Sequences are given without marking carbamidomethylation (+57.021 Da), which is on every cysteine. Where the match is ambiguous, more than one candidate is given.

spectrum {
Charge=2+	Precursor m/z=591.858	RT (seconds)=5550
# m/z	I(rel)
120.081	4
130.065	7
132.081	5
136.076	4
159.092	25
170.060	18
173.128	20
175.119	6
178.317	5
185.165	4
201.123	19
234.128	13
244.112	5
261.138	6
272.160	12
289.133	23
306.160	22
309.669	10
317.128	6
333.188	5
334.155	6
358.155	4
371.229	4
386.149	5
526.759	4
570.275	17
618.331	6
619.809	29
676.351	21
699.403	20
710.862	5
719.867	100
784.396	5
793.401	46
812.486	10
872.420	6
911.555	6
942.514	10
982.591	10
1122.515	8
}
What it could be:
1. SLAVLPNVEIK (90%)
Calculated mass: 1181.7020 Da; Bond coverage: 4 of 10; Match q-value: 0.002; Order not fixed by the main ion series: S1-L2, P6-K11
Peak assignments:
* 173.128 = a(2)
* 201.123 = b(2)
* 272.160 = b(3)
* 371.229 = b(4)
* 699.403 = y(6)
* 812.486 = y(7)
* 911.555 = y(8)
* 982.591 = y(9)

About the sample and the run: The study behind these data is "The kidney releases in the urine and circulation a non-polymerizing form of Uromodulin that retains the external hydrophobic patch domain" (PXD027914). Sample details: organism: Homo sapiens; method: Orbitrap Fusion Lumos, trypsin digest, EThcD. Digestion protease: trypsin. Fragmentation type: HCD.